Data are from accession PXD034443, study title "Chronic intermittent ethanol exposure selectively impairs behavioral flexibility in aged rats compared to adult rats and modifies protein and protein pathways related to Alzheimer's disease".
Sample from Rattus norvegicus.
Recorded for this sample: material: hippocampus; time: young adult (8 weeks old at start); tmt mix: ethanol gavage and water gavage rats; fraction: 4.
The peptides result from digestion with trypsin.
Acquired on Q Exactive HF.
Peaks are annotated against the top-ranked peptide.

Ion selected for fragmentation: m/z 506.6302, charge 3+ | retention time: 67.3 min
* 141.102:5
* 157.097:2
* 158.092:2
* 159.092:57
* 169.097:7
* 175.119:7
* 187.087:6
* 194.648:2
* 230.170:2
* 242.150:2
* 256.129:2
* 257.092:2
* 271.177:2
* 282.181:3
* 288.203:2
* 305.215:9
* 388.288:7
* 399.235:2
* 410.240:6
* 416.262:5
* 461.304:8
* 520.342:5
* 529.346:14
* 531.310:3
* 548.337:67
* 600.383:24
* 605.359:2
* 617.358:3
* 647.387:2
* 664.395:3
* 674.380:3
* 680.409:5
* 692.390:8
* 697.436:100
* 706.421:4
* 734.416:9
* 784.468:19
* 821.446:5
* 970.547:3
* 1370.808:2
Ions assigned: [(141.102, "internal PA-CO"), (158.092, "y1-NH3"), (159.092, "imm(W)"), (169.097, "internal PA"), (175.119, "y1"), (242.150, "internal LQ"), (256.129, "internal SPA"), (271.177, "y2-NH3"), (282.181, "internal PAL"), (288.203, "y2"), (305.215, "cleaved tag"), (399.235, "y3-NH3"), (410.240, "internal PALQ"), (416.262, "y3"), (520.342, "a2"), (529.346, "y4"), (531.310, "b2-NH3"), (548.337, "b2"), (600.383, "y5"), (680.409, "y6-NH3"), (697.436, "y6"), (706.421, "a3"), (734.416, "b3"), (784.468, "y7"), (821.446, "b4"), (970.547, "y8")]
Matches: {"DK(+304.21)WSPALQIR": 0.99}
Molecular formula: C63[13C]7H113N17[15N]2O18
Monoisotopic mass: 1516.8687 Da
Explained intensity: 88%
Cleavages seen: 8 of 9
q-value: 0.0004
Stretches of unproven order: D1-K2